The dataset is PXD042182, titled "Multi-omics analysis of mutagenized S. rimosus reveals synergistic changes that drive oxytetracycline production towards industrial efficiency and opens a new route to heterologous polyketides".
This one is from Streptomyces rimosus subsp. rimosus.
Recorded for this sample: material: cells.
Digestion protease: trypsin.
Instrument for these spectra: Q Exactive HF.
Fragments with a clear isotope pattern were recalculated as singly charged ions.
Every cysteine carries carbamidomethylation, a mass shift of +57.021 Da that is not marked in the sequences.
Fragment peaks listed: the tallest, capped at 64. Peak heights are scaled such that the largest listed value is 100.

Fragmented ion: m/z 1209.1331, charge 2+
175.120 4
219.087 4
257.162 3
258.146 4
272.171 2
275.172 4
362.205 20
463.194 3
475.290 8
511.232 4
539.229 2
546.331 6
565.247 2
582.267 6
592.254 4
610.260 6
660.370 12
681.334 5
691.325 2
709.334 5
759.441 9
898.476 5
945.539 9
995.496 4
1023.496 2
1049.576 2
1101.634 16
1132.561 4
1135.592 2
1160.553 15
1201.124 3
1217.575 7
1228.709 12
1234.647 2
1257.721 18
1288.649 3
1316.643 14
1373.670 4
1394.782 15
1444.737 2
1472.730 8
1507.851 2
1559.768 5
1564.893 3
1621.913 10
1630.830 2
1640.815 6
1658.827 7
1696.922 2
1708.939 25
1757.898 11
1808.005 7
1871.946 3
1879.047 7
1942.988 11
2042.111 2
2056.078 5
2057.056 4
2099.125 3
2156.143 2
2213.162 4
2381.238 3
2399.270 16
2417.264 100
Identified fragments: 275.172 is y_2 +QK, 362.205 is y_3 +S, 475.290 is y_4 +L, 546.331 is y_5 +A, 660.370 is y_6 +N, 759.441 is y_7 +V, 945.539 is y_9 +SV, 1101.634 is y_11 +GV, 1257.721 is y_13 +GV, 1394.782 is y_14 +H, 1507.851 is y_15 +L, 1564.893 is y_16 +G, 1621.913 is y_17 +G, 1708.939 is y_18 +S, 1808.005 is y_19 +V, 1879.047 is y_20 +A, 2042.111 is y_21 +Y, 2099.125 is y_22 +G, 2156.143 is y_23 +G, 2213.162 is y_24 +G, 1135.592 is y_25²⁺ +G, 539.229 is b_6, 610.260 is b_7 +A, 709.334 is b_8 +V, 1023.496 is b_12, 1160.553 is b_13 +H, 1217.575 is b_14 +G, 1316.643 is b_15 +V, 1373.670 is b_16 +G, 1472.730 is b_17 +V, 1559.768 is b_18 +S, 1658.827 is b_19 +V, 1757.898 is b_20 +V, 1871.946 is b_21 +N, 1942.988 is b_22 +A, 2056.078 is b_23 +L, 257.162 is y_2-H2O, 258.146 is y_2-NH3, 592.254 is b_7-H2O, 691.325 is b_8-H2O, 1640.815 is b_19-H2O, 511.232 is a_6, 582.267 is a_7, 681.334 is a_8, 995.496 is a_12, 1132.561 is a_13, 1288.649 is a_15, 1444.737 is a_17, 1630.830 is a_19, 2417.264 is parent
Match: FGGGGYAVSGGLHGVGVSVVNALSQK
Estimated confidence: very high, 99%
Other candidates: n/a
Mods: none; Elemental formula: C107H169N31O33; Calculated monoisotopic mass: 2416.2499 Da; Error: +0.7 ppm; Share of listed intensity explained: 87%; Cleavages seen: 24 of 25; Residues whose order the peaks leave open: Q25-K26